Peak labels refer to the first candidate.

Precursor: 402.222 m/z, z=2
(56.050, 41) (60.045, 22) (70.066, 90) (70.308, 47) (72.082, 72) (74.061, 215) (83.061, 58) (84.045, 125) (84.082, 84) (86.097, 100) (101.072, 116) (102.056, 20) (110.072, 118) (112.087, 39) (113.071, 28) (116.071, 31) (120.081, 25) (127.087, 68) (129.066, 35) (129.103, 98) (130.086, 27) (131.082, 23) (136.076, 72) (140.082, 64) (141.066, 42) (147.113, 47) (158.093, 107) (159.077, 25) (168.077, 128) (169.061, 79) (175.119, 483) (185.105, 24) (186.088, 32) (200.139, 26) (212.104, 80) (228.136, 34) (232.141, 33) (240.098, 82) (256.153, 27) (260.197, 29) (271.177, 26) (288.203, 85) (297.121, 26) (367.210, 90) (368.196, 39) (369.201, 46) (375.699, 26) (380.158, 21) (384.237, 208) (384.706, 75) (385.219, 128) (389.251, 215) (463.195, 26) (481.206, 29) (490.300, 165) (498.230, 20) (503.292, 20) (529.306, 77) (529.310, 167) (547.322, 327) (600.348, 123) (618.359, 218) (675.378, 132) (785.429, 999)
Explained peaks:
175.119,y1 +R
288.203,y2 +I
389.251,y3 +T
490.300,y4 +T
547.322,y5 +G
618.359,y6 +A
675.378,y7 +G
186.088,b2 +QG
271.177,y2-NH3
529.310,y5-H2O
600.348,y6-H2O
168.077,b2-H2O
169.061,b2-NH3
240.098,b3-NH3
297.121,b4-NH3
498.230,b6-H2O
101.072,a1
158.093,a2
129.066,int(GA)
131.082,int(GT-CO)
141.066,int(GT-H2O)
159.077,int(GT)
74.061,imm T
84.045,imm Q-NH3
86.097,imm L/I
112.087,imm R-NH3
Top hit: QGAGTTIR
Confidence: 0.99
PTMs: none
Elemental formula: C32H58N12O12
Intensity explained: 51%
Bond coverage: 7 of 7
Neutral mass: 802.429 Da
Order taken from the database: none

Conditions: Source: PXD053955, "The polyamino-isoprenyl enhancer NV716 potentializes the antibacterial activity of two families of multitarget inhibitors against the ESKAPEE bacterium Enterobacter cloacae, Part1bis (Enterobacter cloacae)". Taxonomy: Enterobacter cloacae. The protein sample was treated with trypsin for digestion. Mass spectrometer used: Q Exactive Plus. The software merged each recognised isotope cluster into one peak at charge 1.